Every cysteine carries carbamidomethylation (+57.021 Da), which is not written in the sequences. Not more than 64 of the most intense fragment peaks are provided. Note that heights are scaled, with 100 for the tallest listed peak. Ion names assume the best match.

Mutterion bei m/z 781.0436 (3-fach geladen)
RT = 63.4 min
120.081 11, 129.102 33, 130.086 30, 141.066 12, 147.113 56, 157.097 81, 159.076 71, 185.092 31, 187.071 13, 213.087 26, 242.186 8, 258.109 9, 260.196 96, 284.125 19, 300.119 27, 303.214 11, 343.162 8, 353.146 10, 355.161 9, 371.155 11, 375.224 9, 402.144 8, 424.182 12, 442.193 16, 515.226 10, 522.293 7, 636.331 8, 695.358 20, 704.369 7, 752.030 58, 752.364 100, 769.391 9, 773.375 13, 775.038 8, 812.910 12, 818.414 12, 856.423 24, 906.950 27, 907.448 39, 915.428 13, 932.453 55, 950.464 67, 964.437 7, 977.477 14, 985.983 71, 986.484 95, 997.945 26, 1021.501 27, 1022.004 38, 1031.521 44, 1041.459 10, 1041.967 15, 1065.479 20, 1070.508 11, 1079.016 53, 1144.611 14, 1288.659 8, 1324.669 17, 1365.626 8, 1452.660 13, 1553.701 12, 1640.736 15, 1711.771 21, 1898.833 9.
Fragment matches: 147.113 -> y1, 260.196 -> y2, 375.224 -> y3, 522.293 -> y4, 636.331 -> y5, 1324.669 -> y12, 769.391 -> y14^2+, 812.910 -> y15^2+, 856.423 -> y16^2+, 906.950 -> y17^2+, 950.464 -> y18^2+, 985.983 -> y19^2+, 1021.501 -> y20^2+, 1079.016 -> y21^2+, 752.030 -> y22^3+, 185.092 -> b2, 300.119 -> b3, 371.155 -> b4, 442.193 -> b5, 1041.459 -> b21^2+, 129.102 -> y1-18, 130.086 -> y1-17, 242.186 -> y2-18, 977.477 -> y19-17^2+, 1070.508 -> y21-17^2+, 353.146 -> b4-18, 424.182 -> b5-18, 157.097 -> a2, 343.162 -> a4, 775.038 -> precursor-18^3+, 141.066 -> int. AS-18, 159.076 -> int. AS, 187.071 -> int. N[Deamidated]A, 213.087 -> int. PN[Deamidated], 258.109 -> int. N[Deamidated]AA, 284.125 -> int. PN[Deamidated]A, 355.161 -> int. PN[Deamidated]AA, 120.081 -> imm. F, 752.364 -> y22^3+ M+1, 907.448 -> y17^2+ M+1, 986.484 -> y19^2+ M+1, 1022.004 -> y20^2+ M+1, 1041.967 -> b21^2+ M+1
Hits:
1. SPN[Deamidated]AASTSSNVTMTRGAANFDIK, almost certain, 99%
Molecular formula: C96H157N29O37S; Calculated monoisotopic mass: 2340.1016 Da; Precursor mass error: +3.2 ppm; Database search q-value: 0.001; Measured neutral mass: 2340.109 Da; Order not shown by the fragments: N10-V11, T12-A18

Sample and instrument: The proteins underwent trypsin digestion. Setup: Orbitrap Exploris 480, HCD.